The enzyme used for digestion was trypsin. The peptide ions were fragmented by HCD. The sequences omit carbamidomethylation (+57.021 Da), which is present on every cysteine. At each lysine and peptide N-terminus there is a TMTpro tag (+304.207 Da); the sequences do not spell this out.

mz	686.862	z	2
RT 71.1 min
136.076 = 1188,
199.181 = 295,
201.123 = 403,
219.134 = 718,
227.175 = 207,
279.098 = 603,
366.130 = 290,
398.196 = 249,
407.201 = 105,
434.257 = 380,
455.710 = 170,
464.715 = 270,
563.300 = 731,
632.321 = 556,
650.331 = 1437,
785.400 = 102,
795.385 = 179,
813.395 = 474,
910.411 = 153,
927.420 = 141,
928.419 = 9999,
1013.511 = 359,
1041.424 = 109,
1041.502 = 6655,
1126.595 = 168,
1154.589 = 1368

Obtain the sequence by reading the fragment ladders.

Precursor at m/z 686.862 and 2+, hence neutral mass 1371.709 Da.

b series | from N-terminus | start H+ (1.007):
b1 434.257: +433.250 = E with the terminal +304.21
b2 563.300: +129.043 = E
b3 650.331: +87.031 = S
b4 813.395: +163.064 = Y
b5 928.419: +115.024 = D
b6 1041.502: +113.083 = L/I
b7 1154.589: +113.087 = L/I
Between the last b ion and the whole peptide (MH+ - H2O): 200.12 = a gap that may be L/I + S, or T + V (this step gives no order)

From these steps alone: EESYDLL[gap 200.12]. L stands for leucine or isoleucine, which have the same mass.

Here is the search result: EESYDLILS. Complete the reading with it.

200.12: LS, 200.116 by calculation
Peptide mass: 1371.709 Da (calculated).

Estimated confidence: 99%
Assigned peaks: 219.134 (y2+), 434.257 (b1+), 563.300 (b2+), 650.331 (b3+), 813.395 (b4+), 928.419 (b5+), 1041.502 (b6+), 1154.589 (b7+), 201.123 (y2-H2O+), 632.321 (b3-H2O+), 795.385 (b4-H2O+), 910.411 (b5-H2O+), 785.400 (a4+), 1013.511 (a6+), 1126.595 (a7+), 199.181 (int. LI-CO), 227.175 (int. LI), 279.098 (int. YD), 366.130 (int. SYD), 136.076 (imm(Y))